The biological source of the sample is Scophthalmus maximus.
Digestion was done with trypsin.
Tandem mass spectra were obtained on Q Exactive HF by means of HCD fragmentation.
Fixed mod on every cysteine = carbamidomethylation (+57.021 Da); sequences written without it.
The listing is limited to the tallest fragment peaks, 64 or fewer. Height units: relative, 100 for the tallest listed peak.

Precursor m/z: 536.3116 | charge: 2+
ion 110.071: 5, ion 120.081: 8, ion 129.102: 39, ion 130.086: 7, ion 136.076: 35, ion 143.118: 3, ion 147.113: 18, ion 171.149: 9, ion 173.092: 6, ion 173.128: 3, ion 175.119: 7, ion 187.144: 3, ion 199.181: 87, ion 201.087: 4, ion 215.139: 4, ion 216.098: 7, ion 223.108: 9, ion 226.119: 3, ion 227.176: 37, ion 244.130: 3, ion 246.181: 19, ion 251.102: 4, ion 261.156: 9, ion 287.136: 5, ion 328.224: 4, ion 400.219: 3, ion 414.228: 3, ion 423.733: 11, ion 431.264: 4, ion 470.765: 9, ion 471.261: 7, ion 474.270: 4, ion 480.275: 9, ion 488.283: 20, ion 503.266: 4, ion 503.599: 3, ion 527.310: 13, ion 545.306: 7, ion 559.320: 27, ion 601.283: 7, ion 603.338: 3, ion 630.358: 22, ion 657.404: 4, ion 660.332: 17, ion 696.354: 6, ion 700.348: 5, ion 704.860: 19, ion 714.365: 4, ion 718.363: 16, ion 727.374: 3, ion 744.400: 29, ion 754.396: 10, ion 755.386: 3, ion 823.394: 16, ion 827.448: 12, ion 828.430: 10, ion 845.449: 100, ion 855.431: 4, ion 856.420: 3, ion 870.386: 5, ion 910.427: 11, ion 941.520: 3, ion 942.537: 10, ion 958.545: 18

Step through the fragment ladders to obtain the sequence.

Precursor m/z 536.3116, charge 2+, neutral mass 1070.609 Da.

y series, C-terminal end first, starting from the mass of water plus a proton (19.018):
y1 147.113: +128.095 = K
y2 261.156: +114.043 = N
y4 431.264: +170.108 = a gap that fits A + V, or G + L/I (order open)
y5 488.283: +57.019 = G
y6 559.320: +71.037 = A
y7 630.358: +71.038 = A
y8 744.400: +114.042 = N
y9 845.449: +101.049 = T
Taking the last y ion from MH+ leaves 226.17 = maybe L/I + L/I

b fragments, read from the N-terminus, starting with one proton (1.007):
b2 227.176: +226.169 = maybe L/I + L/I
b3 328.224: +101.048 = T

Together the steps give {226.169}TNAAG{170.108}NK, with each open stretch written as its mass.

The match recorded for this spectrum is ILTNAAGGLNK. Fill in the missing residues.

Gap 226.169 -> IL (226.168)
Gap 170.108 -> GL (170.106)
Peptide mass: 1070.608 Da (calculated).

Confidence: 0.99
Marked peaks:
129.102	y1-H2O+
130.086	y1-NH3+
147.113	y1+
187.144	internal-LT-CO
199.181	a2+
215.139	internal-LT
216.098	internal-TN
227.176	b2+
244.130	y2-NH3+
261.156	y2+
287.136	internal-TNA
328.224	b3+
400.219	internal-LTNA
431.264	y4+
470.765	y10-H2O++
471.261	y5-NH3+
488.283	y5+
527.310	prec-H2O++
559.320	y6+
630.358	y7+
727.374	y8-NH3+
744.400	y8+
828.430	y9-NH3+
845.449	y9+